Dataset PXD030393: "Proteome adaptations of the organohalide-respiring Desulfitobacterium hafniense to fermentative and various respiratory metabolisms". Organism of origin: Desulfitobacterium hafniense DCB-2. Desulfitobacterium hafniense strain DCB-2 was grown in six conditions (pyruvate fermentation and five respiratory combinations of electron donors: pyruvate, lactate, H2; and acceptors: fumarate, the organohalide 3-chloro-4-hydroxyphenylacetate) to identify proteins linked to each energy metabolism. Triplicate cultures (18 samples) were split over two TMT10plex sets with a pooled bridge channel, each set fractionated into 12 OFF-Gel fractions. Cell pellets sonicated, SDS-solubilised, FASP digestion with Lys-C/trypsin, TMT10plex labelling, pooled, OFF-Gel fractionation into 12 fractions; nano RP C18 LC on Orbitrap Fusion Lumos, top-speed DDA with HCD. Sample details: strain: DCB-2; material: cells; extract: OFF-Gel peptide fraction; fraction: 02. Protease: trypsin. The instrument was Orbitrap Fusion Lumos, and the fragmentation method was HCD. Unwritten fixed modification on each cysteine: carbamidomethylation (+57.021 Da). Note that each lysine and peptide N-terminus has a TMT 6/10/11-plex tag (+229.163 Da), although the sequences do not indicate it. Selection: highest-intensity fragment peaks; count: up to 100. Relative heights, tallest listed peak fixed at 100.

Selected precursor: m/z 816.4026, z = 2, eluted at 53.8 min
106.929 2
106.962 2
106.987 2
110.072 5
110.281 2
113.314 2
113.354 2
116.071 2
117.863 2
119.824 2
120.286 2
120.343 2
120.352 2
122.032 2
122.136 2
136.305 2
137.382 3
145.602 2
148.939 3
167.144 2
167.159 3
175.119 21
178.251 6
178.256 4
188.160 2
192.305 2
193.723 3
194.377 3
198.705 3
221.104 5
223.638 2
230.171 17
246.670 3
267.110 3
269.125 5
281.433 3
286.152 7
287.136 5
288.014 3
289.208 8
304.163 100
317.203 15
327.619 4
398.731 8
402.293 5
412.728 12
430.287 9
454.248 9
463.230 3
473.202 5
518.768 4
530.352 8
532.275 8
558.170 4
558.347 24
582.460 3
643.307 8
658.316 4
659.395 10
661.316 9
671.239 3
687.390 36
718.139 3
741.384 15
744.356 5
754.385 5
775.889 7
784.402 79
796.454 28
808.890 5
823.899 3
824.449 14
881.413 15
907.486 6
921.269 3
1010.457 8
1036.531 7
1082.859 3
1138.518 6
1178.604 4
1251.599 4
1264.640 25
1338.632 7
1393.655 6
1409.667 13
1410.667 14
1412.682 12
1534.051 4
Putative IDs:
  SLQEHM(+15.99)ELDER | confident
Chemical formula: C64[13C]4H111N18[15N]O25S | Calculated monoisotopic mass: 1630.7824 Da | Error: +5.1 ppm | Cleavages seen: 9 of 10 | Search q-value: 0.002 | Source protein: Shikimate dehydrogenase (NADP(+)) (aroE, B8FQ94) | Position in protein: 131-141 | Organism: Desulfitobacterium hafniense | Observed mass: 1630.791 Da | Stretches of unproven order: L8-D9
Annotated peaks:
mz,ion
110.072,imm. H
175.119,y1
230.171,cleaved tag
267.110,int EH
286.152,y2-H2O
287.136,y2-NH3
289.208,a1
304.163,y2
317.203,b1
402.293,a2
412.728,b5^2
430.287,b2
530.352,a3
532.275,y4
558.347,b3
643.307,y5-H2O
659.395,a4
661.316,y5
687.390,b4
744.356,y6-CH4SO
784.402,precursor-CH4SO^2
796.454,a5
824.449,b5
881.413,y7-CH4SO
907.486,b6-CH4SO
1010.457,y8-CH4SO
1036.531,b7-CH4SO
1138.518,y9-CH4SO
1251.599,y10-CH4SO
1264.640,b9-CH4SO